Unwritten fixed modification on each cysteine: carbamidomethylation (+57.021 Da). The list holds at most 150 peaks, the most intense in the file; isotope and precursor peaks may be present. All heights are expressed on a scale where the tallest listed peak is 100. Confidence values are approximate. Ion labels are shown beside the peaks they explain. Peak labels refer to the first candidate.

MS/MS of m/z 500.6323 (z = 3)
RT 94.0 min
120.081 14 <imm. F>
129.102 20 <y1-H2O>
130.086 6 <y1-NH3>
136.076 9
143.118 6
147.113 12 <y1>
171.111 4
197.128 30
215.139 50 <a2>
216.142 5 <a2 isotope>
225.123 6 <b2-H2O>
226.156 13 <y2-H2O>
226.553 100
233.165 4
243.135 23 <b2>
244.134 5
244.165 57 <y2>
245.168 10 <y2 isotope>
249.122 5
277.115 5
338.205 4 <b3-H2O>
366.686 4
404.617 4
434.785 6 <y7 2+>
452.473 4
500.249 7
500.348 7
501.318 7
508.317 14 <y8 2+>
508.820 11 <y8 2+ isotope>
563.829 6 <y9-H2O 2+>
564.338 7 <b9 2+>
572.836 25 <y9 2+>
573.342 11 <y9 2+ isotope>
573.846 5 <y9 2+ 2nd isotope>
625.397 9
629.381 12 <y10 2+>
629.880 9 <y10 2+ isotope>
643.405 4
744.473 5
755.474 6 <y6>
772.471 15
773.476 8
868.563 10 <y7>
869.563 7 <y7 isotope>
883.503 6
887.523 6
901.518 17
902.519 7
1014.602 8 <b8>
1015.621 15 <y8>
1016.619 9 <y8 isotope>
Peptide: ELLEFLIRIEPK
Est. probability: 50%
Other possibilities: ELLEFLLRIEPK (50%)
These differ only by I and L, which have the same mass.
Precursor neutral mass: 1498.875 Da

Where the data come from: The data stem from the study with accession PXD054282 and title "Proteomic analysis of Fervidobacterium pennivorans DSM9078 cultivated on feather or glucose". The sample under study is from Fervidobacterium pennivorans DSM 9078. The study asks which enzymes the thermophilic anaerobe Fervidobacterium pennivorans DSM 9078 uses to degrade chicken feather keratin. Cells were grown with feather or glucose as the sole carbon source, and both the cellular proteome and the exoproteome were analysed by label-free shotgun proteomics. Sample conditions: strain: DSM 9078; genome: CP003260. Digestion of the proteins employed trypsin. Spectrometer: Orbitrap Exploris 480.